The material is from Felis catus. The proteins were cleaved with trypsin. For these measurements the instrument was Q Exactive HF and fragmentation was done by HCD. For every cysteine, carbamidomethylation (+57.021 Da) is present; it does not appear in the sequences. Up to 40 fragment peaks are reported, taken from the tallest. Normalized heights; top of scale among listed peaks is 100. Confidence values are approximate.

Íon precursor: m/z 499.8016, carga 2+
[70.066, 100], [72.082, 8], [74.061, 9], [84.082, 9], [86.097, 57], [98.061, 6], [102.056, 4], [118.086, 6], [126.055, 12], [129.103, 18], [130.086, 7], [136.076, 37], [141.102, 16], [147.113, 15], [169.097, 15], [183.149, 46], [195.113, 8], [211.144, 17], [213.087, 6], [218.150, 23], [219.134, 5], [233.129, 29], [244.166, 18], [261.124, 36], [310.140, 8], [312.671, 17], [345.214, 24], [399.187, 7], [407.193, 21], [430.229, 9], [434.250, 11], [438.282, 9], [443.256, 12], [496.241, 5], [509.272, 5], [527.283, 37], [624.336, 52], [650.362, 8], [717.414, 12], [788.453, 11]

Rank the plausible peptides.
LPATASLPTK - 0.99

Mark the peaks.
ion	m/z
y1	147.113
y3	345.214
y7	717.414
y8	788.453
y9 2+	443.256
b2	211.144
y1-H2O	129.103
y1-NH3	130.086
y9-H2O 2+	434.250
a2	183.149
int. PA-CO	141.102
int. PA	169.097
P immonium	70.066
T immonium	74.061
K-NH3 immonium	84.082
L/I immonium	86.097

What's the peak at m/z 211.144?
The peak at m/z 211.144 belongs to b2, i.e. the first 2 residues (LP), charge 1+.

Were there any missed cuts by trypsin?
Missed sites: 0.

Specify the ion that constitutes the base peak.
It is P immonium at m/z 70.066: the immonium ion of proline.

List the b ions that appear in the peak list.
b2.